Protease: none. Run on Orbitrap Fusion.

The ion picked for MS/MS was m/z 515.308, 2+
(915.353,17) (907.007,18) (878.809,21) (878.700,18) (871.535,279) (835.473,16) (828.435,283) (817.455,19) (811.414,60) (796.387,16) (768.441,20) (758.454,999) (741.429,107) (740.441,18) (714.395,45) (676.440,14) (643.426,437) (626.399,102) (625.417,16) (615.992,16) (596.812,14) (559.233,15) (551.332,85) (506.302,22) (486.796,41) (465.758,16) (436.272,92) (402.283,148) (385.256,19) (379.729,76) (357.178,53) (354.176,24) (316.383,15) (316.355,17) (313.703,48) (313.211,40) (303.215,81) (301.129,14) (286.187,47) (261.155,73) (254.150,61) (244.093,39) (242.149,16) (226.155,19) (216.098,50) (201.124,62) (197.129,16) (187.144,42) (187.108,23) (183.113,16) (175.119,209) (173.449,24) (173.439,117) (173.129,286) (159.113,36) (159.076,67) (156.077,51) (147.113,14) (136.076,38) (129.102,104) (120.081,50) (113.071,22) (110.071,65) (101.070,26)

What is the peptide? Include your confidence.
GTIDQLVKR
Match confidence: 99%

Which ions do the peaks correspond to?
175.12 -> y1, 303.22 -> y2, 402.28 -> y3, 643.43 -> y5, 758.45 -> y6, 379.73 -> y6++, 871.54 -> y7, 436.27 -> y7++, 486.80 -> y8++, 159.08 -> b2, 286.19 -> y2-NH3, 385.26 -> y3-NH3, 626.40 -> y5-NH3, 313.70 -> y5-NH3++, 740.44 -> y6-H2O, 741.43 -> y6-NH3, 254.15 -> b3-H2O, 506.30 -> precursor-H2O++, 216.10 -> internal-DQ-CO, 242.15 -> internal-QL, 244.09 -> internal-DQ, 357.18 -> internal-IDQ, 101.07 -> immonium Q

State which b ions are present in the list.
b2.